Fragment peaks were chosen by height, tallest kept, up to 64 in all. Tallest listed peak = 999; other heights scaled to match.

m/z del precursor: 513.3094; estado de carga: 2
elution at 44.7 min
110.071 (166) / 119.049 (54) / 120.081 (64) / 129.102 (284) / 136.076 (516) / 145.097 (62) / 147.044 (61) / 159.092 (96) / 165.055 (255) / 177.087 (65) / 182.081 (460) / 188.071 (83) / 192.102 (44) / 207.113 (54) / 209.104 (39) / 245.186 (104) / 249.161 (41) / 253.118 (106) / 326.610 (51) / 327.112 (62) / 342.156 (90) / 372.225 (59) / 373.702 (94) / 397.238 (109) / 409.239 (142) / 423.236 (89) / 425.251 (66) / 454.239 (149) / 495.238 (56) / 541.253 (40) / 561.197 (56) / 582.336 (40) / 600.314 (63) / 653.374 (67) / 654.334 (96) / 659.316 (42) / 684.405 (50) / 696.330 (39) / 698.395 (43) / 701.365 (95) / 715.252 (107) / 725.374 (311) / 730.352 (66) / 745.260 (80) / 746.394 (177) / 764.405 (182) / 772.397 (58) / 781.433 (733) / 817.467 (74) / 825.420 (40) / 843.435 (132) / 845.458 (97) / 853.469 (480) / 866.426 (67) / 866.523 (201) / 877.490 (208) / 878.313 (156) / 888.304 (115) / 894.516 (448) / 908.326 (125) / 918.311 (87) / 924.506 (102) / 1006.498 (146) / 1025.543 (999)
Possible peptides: {"AAVRSPAQIL": "65%", "KRPEAAQLL": "15%"}
Another sequence also explains some of the peaks.
Peak assignments (first sequence):
245.186 → y2
582.336 → b6
653.374 → b7
781.433 → b8
894.516 → b9
764.405 → b8-NH3
877.490 → b9-NH3
866.523 → a9
Probably mixed in: TAKALQAHW/2 at m/z 513.28, with y2 342.156, b4 372.225, y4 541.253, y5 654.334, b7 684.405, y6 725.374, y7 853.469, y8 924.506

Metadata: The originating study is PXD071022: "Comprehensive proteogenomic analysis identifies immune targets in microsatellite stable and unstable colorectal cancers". The origin of the sample is Homo sapiens. Conditions of this sample: material: primary tumor tissue (colon); clinical group: colorectal adenocarcinoma; extract: HLA class I peptides (W6/32 immunoprecipitation). Undigested sample; no protease applied. Analysis was carried out on Orbitrap Ascend.